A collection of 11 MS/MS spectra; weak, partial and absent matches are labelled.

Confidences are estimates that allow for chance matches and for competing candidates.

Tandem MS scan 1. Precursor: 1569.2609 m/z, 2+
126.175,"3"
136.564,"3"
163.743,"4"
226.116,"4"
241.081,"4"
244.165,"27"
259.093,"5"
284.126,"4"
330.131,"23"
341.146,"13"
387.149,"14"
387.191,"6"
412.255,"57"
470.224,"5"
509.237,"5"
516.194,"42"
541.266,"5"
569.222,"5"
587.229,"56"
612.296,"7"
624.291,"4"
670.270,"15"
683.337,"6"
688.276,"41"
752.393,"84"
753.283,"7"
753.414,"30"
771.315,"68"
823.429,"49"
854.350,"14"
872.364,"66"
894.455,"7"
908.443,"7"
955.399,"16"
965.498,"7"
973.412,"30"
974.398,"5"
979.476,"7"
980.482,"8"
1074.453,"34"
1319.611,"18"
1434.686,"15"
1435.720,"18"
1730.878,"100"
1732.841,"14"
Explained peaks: y18+ 1730.878, y7+ 752.393, b8-H2O+ 771.315, b9-H2O+ 872.364, y4+ 412.255, b6+ 587.229, y8+ 823.429, b5+ 516.194, b7+ 688.276, b11-H2O+ 1074.453, b10-H2O+ 973.412, y2+ 244.165, b3+ 330.131, b7-H2O+ 670.270, b4+ 387.149, internal PQD 341.146, y10+ 965.498, y9+ 894.455, internal PTEAA 470.224, b6-H2O+ 569.222, internal PQDPA 509.237, b2+ 259.093, internal DPA 284.126, b2-H2O+ 241.081, internal PQ 226.116
Potential peptides:
* (+42.01)-SEAGEATTTTTTTLPQAPTEAAAAAPQDPAPK | 0.90
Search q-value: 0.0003 | Protein: Y-box-binding protein 3 (YBX3, P16989)

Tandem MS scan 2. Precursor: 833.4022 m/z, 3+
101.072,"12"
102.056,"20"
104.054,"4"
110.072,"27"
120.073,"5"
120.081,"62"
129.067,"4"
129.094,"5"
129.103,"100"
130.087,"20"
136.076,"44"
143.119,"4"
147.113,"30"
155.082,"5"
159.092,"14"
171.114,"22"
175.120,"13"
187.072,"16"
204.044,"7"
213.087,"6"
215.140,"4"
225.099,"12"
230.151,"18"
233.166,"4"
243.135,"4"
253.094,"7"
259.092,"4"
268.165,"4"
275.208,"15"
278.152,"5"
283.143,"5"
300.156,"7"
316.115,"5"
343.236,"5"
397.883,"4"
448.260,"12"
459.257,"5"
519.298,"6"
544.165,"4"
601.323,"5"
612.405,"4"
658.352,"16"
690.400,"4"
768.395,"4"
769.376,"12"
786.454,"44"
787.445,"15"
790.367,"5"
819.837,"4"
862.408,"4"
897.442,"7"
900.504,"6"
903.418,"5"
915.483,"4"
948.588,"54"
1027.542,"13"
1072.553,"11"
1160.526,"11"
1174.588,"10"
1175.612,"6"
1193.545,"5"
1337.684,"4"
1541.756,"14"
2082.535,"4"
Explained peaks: y1-H2O+ 129.103, Imm-F 120.081, Imm-Y 136.076, y8+ 786.454, y1+ 147.113, Imm-H 110.072, b2+ 171.114, Imm-E 102.056, y1-NH3+ 130.087, y14+ 1541.756, y4+ 448.260, b3+ 300.156, y5+ 519.298, y2+ 278.152, internal GEE 316.115, internal PGI 268.165, y9+ 915.483, a2+ 143.119, Imm-M 104.054
Potential peptides:
* LGEEAFFYHSNC(+57.02)KEPGIAGLMK | 0.90
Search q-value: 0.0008 | Protein: Thymocyte nuclear protein 1 (THYN1, Q9P016)

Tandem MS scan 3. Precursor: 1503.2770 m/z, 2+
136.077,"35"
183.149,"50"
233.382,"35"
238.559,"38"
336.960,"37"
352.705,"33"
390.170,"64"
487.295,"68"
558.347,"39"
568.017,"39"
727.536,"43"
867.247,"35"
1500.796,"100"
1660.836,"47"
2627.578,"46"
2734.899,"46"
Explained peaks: y14+ 1500.796, internal PIYL 487.295, b3+ 390.170, y15+ 1660.836, y5+ 558.347, Imm-Y 136.077
Potential peptides:
* LM(+15.99)EPIYLVEIQC(+57.02)PEQVVGGIYGVLNR | 0.60

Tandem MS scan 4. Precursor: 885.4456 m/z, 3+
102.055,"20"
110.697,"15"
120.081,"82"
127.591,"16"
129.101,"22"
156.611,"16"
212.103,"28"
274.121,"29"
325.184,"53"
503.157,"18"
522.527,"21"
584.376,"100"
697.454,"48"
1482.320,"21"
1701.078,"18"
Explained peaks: y5+ 584.376, Imm-F 120.081, y6+ 697.454, internal PN 212.103, y1-H2O+ 129.101, a1+ 102.055, b4+ 503.157
Potential peptides:
* EDEEIYKEFFEVANDVIPNLLK | 0.60

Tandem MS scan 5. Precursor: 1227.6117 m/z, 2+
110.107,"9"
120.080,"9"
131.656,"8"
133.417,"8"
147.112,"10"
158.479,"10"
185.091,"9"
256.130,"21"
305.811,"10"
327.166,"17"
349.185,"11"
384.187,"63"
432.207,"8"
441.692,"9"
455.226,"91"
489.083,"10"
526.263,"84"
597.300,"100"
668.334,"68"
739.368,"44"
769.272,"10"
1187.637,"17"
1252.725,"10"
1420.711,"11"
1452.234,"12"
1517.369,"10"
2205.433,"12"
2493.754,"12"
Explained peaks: b8+ 597.300, b6+ 455.226, b7+ 526.263, b9+ 668.334, b5+ 384.187, b10+ 739.368, b3+ 256.130, b4+ 327.166, y11+ 1187.637, y1+ 147.112, b2+ 185.091
Potential peptides:
* (+42.01)-AAAAGAAAAAAAEGEAPAEM(+15.99)GALLLEK | 0.90
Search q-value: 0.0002 | Protein: Histone-lysine N-methyltransferase EHMT2 (EHMT2, Q96KQ7)

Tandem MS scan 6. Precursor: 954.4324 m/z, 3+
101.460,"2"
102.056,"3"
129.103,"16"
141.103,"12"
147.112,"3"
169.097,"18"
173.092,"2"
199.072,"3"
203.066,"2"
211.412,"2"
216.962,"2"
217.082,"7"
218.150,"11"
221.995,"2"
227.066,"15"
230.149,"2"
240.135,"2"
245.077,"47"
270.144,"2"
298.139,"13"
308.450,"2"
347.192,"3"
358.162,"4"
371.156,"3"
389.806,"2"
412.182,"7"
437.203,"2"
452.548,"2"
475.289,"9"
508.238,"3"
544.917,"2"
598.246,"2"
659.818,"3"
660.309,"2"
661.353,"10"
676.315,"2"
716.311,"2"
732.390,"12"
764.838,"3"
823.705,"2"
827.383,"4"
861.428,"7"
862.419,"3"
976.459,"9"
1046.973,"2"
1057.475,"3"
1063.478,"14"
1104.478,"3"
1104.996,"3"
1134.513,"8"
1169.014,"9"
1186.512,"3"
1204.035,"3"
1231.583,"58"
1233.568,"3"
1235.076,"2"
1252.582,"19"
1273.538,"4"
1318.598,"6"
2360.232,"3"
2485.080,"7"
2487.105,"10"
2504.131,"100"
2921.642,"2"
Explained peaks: y24+ 2504.131, y12+ 1231.583, b2+ 245.077, y24++ 1252.582, internal PA 169.097, y1-H2O+ 129.103, b2-H2O+ 227.066, y10+ 1063.478, internal PAE 298.139, internal PA-CO 141.103, y7+ 732.390, y2+ 218.150, y24-NH3+ 2487.105, y6+ 661.353, y9+ 976.459, y4+ 475.289, y11+ 1134.513, a2+ 217.082, y8+ 861.428, internal PAEN 412.182, y13+ 1318.598, b3+ 358.162, b5-H2O+ 508.238, y3+ 347.192, y13++ 659.818, y1+ 147.112, internal PASD 371.156, y23++ 1204.035, a1+ 102.056, internal PAENGE 598.246, internal TK 230.149, b4-H2O+ 437.203, y20++ 1046.973, internal SD 203.066
Potential peptides:
* EDLPAENGETKTEESPASDEAGEKEAK | 0.99
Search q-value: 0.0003 | Protein: Non-histone chromosomal protein HMG-14 (HMGN1, P05114)

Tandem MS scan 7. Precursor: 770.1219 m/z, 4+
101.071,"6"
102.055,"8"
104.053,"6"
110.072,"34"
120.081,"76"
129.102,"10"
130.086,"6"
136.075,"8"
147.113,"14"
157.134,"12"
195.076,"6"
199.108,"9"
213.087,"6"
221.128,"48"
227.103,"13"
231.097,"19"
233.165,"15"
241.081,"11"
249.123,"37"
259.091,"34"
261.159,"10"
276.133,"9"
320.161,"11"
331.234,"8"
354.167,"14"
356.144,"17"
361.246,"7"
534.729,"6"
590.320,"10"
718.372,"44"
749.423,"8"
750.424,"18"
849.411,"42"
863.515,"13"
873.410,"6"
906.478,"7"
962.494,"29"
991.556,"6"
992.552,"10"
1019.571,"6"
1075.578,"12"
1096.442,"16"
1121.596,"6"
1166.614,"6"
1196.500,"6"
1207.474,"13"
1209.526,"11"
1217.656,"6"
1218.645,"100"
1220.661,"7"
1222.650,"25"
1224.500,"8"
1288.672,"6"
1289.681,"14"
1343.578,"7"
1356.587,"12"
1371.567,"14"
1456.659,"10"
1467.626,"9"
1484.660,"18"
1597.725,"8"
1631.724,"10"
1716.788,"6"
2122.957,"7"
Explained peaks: Imm-F 120.081, y8+ 718.372, y9+ 849.411, b2+ 259.091, Imm-H 110.072, y10+ 962.494, y12+ 1222.650, a2+ 231.097, y1+ 147.113, b3-H2O+ 354.167, y11+ 1075.578, b2-H2O+ 241.081, y6+ 590.320, y1-H2O+ 129.102, y3+ 331.234, a1+ 102.055, Imm-M 104.053, y1-NH3+ 130.086, Imm-Q 101.071
Potential peptides:
* EELFQGDAFHQSDTHIFIIMGASGDLAK | 0.90
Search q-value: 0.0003 | Protein: Glucose-6-phosphate 1-dehydrogenase (G6PD, P11413)

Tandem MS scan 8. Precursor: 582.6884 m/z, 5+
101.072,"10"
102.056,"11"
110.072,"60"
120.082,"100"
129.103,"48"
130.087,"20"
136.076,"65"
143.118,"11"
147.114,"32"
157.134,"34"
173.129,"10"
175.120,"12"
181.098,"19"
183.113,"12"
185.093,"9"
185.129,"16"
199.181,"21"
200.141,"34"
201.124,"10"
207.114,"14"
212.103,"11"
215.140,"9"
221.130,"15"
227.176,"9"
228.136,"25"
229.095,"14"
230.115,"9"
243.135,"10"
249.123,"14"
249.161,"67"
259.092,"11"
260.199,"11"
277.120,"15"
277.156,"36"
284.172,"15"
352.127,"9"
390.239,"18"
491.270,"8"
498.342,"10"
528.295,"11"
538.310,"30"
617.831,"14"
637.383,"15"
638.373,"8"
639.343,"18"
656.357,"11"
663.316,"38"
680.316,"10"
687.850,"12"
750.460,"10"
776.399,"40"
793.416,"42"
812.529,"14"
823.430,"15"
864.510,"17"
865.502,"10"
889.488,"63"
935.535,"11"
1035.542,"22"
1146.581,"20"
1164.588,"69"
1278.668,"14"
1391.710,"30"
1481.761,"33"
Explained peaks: Imm-F 120.082, y9+ 1164.588, Imm-H 110.072, y1-H2O+ 129.103, y6+ 793.416, internal LN-CO 200.141, y1+ 147.114, y11+ 1391.710, internal LN 228.136, y8+ 1035.542, internal LL-CO 199.181, y9-H2O+ 1146.581, y1-NH3+ 130.087, y10++ 639.343, internal TF-CO 221.130, y2+ 284.172, internal FE 277.120, internal TF 249.123, y11-NH3++ 687.850, Imm-E 102.056, b2-H2O+ 212.103, y4+ 528.295, y5+ 656.357, internal EE 259.092, a1+ 101.072, internal IE 243.135, internal LL 227.176, b2+ 230.115, internal IE-CO 215.140
Potential peptides:
* QTFEEADKNGDGLLNIEEIHQLMHK | 0.90
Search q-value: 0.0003 | Protein: 1-phosphatidylinositol 4,5-bisphosphate phosphodiesterase eta-1 (PLCH1, Q4KWH8)

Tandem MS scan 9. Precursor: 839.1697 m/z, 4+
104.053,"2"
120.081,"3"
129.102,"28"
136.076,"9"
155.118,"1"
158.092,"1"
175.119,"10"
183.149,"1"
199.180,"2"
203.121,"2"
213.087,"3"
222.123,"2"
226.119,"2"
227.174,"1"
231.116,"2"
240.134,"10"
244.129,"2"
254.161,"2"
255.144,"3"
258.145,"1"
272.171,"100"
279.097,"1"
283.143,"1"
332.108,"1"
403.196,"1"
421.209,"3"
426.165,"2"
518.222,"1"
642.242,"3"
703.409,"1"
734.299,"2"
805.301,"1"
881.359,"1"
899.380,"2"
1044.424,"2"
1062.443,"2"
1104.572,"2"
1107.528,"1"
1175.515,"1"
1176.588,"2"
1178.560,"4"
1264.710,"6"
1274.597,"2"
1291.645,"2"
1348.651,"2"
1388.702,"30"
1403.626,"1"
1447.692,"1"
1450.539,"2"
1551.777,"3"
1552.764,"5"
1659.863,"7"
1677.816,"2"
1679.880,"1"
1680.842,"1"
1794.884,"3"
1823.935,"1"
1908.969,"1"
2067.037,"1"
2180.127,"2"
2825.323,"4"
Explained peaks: y2+ 272.171, y1+ 175.119, b2-H2O+ 240.134, Imm-Y 136.076, y14+ 1659.863, Imm-F 120.081, internal PD 213.087, y2-NH3+ 255.144, b3+ 421.209, internal DK 244.129, b8-H2O+ 1044.424, b8+ 1062.443, internal IL-CO 199.180, b6-H2O+ 734.299, y2-H2O+ 254.161, b7+ 899.380, Imm-M 104.053, internal DFY 426.165, b4-H2O+ 518.222, b7-H2O+ 881.359, b2+ 258.145, b3-H2O+ 403.196, internal IL 227.174, y1-NH3+ 158.092, b11+ 1403.626, b9+ 1175.515, internal YD 279.097, internal DTD 332.108
Potential peptides:
* EKYDTDFYILDKYPLAVRPFYTMPDPR | 0.90
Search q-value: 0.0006 | Protein: Aspartate--tRNA ligase, cytoplasmic (DARS1, P14868)

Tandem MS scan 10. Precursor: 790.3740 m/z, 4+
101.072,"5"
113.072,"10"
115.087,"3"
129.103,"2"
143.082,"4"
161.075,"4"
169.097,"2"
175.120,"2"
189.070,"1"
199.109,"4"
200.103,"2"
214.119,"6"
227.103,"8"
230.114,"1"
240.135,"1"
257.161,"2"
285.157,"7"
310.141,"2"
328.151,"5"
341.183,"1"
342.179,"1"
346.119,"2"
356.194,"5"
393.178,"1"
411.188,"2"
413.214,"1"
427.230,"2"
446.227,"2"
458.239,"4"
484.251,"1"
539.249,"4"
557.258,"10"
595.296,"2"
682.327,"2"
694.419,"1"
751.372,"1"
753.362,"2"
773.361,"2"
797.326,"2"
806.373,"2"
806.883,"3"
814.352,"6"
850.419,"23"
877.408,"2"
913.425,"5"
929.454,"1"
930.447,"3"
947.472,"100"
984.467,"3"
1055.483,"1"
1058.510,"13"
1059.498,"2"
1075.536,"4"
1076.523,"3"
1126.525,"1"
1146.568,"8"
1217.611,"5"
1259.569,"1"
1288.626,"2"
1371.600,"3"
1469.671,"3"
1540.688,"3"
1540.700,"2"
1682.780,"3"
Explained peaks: y9+ 947.472, y8+ 850.419, y10-NH3+ 1058.510, internal PETTQ 557.258, internal PE 227.103, y11+ 1146.568, internal GQV 285.157, internal AAA 214.119, internal GQVA 356.194, Imm-Q 101.072, internal PET 328.151, y12+ 1217.611, internal AA 143.082, y10+ 1075.536, y4+ 458.239, a2+ 161.075, internal PE-CO 199.109, y9-NH3+ 930.447, internal AA-CO 115.087, internal PA 169.097, y5+ 595.296, y6+ 682.327, internal AQ 200.103, y7+ 753.362, y1+ 175.120, internal PET-H2O 310.141, internal KQ 257.161, internal QC(+57.02)G 346.119, y9-H2O+ 929.454, b2+ 189.070, internal AAAQ 342.179, internal PDK 341.183, internal TQ 230.114
Potential peptides:
* GMPETTQPDKQC(+57.02)GQVAAAAAAQPPASHGPER | 0.90
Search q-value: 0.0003 | Protein: BAG family molecular chaperone regulator 3 (BAG3, O95817)

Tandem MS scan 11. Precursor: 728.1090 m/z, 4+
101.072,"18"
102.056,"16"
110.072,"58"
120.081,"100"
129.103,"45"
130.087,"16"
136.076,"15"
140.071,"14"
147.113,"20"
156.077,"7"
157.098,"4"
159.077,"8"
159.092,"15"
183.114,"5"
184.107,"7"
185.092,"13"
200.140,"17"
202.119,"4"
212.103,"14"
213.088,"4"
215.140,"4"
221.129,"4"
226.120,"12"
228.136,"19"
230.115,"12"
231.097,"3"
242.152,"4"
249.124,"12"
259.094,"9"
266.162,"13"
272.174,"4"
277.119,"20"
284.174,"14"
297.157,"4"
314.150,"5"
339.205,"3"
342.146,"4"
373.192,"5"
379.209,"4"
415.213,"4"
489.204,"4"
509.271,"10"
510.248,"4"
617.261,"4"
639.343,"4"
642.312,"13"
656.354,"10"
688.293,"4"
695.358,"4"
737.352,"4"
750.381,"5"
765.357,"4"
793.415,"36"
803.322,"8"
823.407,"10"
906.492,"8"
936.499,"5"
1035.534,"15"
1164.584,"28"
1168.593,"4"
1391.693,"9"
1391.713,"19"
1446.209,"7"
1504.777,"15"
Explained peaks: Imm-F 120.081, Imm-H 110.072, y1-H2O+ 129.103, y6+ 793.415, y9+ 1164.584, y1+ 147.113, internal FE 277.119, internal LN 228.136, y11+ 1391.713, a1+ 101.072, internal LN-CO 200.140, Imm-E 102.056, y1-NH3+ 130.087, y12+ 1504.777, y8+ 1035.534, b2-H2O+ 212.103, y2+ 284.174, y2-H2O+ 266.162, b2+ 230.115, internal TF 249.124, y8-H2O++ 509.271, y5+ 656.354, internal EE 259.094, b7-H2O+ 803.322, y7+ 906.492, internal QLM 373.192, b5-H2O+ 617.261, internal IHQ 379.209, internal TF-CO 221.129, y3+ 415.213, b2-NH3+ 213.088, a2+ 202.119, internal HQLM 510.248, y10++ 639.343, internal QL 242.152, b6-H2O+ 688.293, b4-NH3+ 489.204, internal EE-CO 231.097
Potential peptides:
* QTFEEADKNGDGLLNIEEIHQLMHK | 0.99
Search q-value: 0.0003 | Protein: 1-phosphatidylinositol 4,5-bisphosphate phosphodiesterase eta-1 (PLCH1, Q4KWH8)

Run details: Sampled organism(s): Homo sapiens. Cleavage enzyme: trypsin. For these measurements the instrument was Q Exactive. Note that fragments of known charge are reported as if singly charged.